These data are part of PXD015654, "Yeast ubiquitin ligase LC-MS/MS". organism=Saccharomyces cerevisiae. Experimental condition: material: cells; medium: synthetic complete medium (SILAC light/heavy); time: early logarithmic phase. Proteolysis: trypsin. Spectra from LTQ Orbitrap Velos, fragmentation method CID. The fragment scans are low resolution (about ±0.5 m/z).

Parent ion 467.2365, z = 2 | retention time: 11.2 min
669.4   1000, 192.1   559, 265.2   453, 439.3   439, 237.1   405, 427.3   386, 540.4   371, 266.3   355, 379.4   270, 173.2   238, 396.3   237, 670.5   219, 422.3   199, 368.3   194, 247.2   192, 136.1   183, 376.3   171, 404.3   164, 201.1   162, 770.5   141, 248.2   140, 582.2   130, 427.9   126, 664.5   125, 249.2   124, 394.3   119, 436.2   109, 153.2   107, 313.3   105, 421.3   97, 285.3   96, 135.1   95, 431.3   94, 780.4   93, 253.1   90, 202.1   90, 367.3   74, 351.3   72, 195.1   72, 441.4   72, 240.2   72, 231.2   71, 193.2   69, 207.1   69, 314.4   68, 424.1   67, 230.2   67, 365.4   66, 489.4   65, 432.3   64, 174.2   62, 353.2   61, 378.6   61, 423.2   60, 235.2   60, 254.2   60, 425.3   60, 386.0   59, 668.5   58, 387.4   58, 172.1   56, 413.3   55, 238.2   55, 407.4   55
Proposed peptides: {"YTELNQR[Label:13C(6)15N(4)]": "99%"}
Mods: a heavy SILAC label on R7; Elemental formula: C33[13C]6H62N8[15N]4O14; Calculated mass: 932.4591 Da; Error: -0.7 ppm; Bond coverage: 5 of 6; From protein: Protein INO2 (INO2, P26798); Neutral mass: 932.458 Da
Annotation: [(669.4, "y_5+"), (265.2, "b_2+"), (237.1, "a_2+"), (427.3, "y_3+"), (540.4, "y_4+"), (670.5, "y_5+ 13C"), (247.2, "b_2-H2O+"), (376.3, "b_3-H2O+"), (770.5, "y_6+"), (394.3, "b_3+"), (313.3, "y_2+"), (489.4, "b_4-H2O+")]